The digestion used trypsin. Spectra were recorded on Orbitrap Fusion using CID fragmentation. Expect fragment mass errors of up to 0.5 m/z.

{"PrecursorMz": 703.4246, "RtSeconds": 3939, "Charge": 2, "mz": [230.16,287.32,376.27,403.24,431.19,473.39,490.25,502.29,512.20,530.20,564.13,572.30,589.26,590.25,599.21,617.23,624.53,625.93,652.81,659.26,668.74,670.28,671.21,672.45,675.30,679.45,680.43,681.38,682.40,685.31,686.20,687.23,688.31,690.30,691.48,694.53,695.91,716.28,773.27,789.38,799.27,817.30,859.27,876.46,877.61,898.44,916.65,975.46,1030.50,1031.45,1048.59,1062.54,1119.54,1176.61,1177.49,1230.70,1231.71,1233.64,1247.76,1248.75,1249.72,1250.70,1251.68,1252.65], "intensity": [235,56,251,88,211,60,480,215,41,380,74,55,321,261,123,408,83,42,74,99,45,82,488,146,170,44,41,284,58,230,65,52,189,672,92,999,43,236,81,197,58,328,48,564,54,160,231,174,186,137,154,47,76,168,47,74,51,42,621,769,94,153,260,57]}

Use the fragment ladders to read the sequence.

With m/z 703.4246 and charge 2+, the precursor has a neutral mass of 1404.835 Da.

y series from the C-terminal end, starting value H2O + H+ (19.018):
y1 376.27: +357.25 = K(+229.16)
y2 490.25: +113.98 = N
y3 589.26: +99.01 = V
y4 690.30: +101.04 = T
y5 789.38: +99.08 = V
y6 876.46: +87.08 = S
y7 975.46: +99.00 = V
y8 1062.54: +87.08 = S
y9 1119.54: +57.00 = G
From the last y ion up to MH+: 286.30 = G with the terminal +229.16

b fragments, read from the N-terminus, starting with one proton (1.007):
b? 431.19: +430.18 = a gap that could be N + S, after taking off the terminal +229.16
b? 530.20: +99.01 = V
b? 617.23: +87.03 = S
b? 716.28: +99.05 = V
b? 817.30: +101.02 = T
b? 1030.50: +213.20 = a gap that could be G + R, or N + V
Between the last b ion and the whole peptide (MH+ - H2O): 357.33 = K(+229.16)

Match: [+229.1629]-GGSVSVTVNK[+229.1629], calculated mass 1404.834 Da.

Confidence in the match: near certain, 99%
Ions assigned:
  376.27 y1
  403.24 a3
  431.19 b3
  490.25 y2
  502.29 a4
  512.20 b4-H2O
  530.20 b4
  572.30 y3-NH3
  589.26 y3
  599.21 b5-H2O
  617.23 b5
  688.31 a6
  690.30 y4
  691.48 y4 iso1
  694.53 p-H2O 2+
  716.28 b6
  789.38 y5
  799.27 b7-H2O
  817.30 b7
  876.46 y6
  877.61 y6 iso1
  898.44 b8-H2O
  975.46 y7
  1030.50 b9
  1031.45 b9 iso1
  1062.54 y8
  1119.54 y9